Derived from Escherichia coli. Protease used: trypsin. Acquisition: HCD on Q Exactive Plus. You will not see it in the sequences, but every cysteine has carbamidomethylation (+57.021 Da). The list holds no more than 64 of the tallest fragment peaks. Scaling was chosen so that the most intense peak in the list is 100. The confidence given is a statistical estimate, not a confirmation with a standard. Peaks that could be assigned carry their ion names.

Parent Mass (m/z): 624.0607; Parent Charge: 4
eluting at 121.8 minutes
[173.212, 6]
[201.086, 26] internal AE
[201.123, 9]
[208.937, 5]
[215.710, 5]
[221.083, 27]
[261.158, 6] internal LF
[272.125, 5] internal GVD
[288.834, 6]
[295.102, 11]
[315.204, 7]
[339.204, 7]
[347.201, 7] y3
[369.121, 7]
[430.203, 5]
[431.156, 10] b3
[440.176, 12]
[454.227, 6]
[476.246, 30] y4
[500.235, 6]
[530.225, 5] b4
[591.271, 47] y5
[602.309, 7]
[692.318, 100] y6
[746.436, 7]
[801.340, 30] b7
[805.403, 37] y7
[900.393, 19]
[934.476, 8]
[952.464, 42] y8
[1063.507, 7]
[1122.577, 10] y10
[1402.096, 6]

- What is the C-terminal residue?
  Arginine (R).

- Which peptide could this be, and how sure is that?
  WDEVGVDVVAEATGLFLTDETAR [very strong, 99%]

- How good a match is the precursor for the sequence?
  By calculation the m/z is 624.0591, which means an error of +2.6 ppm.

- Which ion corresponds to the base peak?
  It is y6 at m/z 692.318: the last 6 residues (TDETAR), charge 1+.

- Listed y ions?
  y3, y4, y5, y6, y7, y8 and y10.

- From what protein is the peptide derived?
  Glyceraldehyde-3-phosphate dehydrogenase A (gapA, P0A9B4), residues 85 to 107.